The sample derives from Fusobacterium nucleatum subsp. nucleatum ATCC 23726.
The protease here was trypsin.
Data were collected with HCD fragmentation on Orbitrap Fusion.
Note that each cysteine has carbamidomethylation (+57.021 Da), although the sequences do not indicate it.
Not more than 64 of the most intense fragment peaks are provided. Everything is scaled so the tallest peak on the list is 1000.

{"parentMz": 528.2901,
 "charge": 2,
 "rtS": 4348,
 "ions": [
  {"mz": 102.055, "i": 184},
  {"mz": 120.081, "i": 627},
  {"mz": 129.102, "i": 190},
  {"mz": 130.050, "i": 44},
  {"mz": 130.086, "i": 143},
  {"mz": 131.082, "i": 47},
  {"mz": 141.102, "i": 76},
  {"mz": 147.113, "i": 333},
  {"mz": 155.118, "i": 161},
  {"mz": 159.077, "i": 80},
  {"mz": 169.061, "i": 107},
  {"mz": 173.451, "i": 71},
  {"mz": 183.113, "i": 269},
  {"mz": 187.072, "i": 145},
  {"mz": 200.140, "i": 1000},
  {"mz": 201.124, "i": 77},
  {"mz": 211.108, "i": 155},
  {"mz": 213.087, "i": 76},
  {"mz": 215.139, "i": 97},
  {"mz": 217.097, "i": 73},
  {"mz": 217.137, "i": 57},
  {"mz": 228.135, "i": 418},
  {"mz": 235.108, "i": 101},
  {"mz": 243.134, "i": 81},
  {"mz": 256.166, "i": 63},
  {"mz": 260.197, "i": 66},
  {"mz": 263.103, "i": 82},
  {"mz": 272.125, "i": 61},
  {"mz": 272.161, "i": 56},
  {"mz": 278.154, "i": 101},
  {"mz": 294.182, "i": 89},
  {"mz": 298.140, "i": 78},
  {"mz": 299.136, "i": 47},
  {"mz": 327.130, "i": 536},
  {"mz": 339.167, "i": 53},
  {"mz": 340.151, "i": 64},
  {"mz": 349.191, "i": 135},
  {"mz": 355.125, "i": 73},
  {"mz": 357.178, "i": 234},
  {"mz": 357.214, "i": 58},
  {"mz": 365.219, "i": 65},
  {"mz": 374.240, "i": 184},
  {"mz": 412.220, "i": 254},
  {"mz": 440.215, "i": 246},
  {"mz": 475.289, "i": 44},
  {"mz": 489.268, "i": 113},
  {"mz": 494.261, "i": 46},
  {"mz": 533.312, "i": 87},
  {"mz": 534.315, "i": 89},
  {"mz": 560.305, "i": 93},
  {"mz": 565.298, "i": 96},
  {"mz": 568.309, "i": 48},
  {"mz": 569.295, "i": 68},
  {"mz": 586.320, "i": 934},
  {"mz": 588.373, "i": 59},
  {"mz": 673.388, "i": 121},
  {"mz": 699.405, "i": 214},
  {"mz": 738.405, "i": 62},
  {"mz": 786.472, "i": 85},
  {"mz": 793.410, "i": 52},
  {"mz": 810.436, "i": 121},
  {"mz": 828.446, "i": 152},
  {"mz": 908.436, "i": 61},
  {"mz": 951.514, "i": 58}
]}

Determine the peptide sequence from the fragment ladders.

At charge 2+, a precursor m/z of 528.2901 gives a neutral mass of 1054.566 Da.

The y ladder begins at 19.018 (water plus a proton) and is read from the C-terminus:
y1 147.113: +128.095 = K
y2 260.197: +113.084 = L/I
y3 374.240: +114.043 = N
y4 489.268: +115.028 = D
y5 586.320: +97.052 = P
y6 699.405: +113.085 = L/I
y7 828.446: +129.041 = E
What remains between the final y ion and the whole peptide (MH+)? 227.13 = maybe A + R, or L/I + N, or Q + V; order not shown

Beginning at a proton (1.007), read the b ions from the N-terminus:
b2 228.135: +227.128 = maybe A + R, or L/I + N, or Q + V; order not shown
b3 357.178: +129.043 = E

Partial sequence: {227.128}ELPDNLK. L = Leu or Ile.

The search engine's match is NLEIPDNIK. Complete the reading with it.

- NL: calculated 227.127, observed 227.128
Its calculated mass is 1054.566 Da, and the precursor gives 1054.566.

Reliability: firm
Peak labels:
  200.14 a2
  586.32 y5
  327.13 internal PDN
  228.14 b2
  147.11 y1
  440.22 internal IPDN
  357.18 b3
  699.41 y6
  129.10 y1-H2O
  374.24 y3
  102.06 Imm-E
  211.11 b2-NH3
  828.45 y7
  130.09 y1-NH3
  810.44 y7-H2O
  489.27 y4
  215.14 internal LE-CO
  243.13 internal LE
  213.09 internal PD
  569.30 y5-NH3
  260.20 y2
  340.15 b3-NH3
  357.21 y3-NH3
  339.17 b3-H2O
  568.31 y5-H2O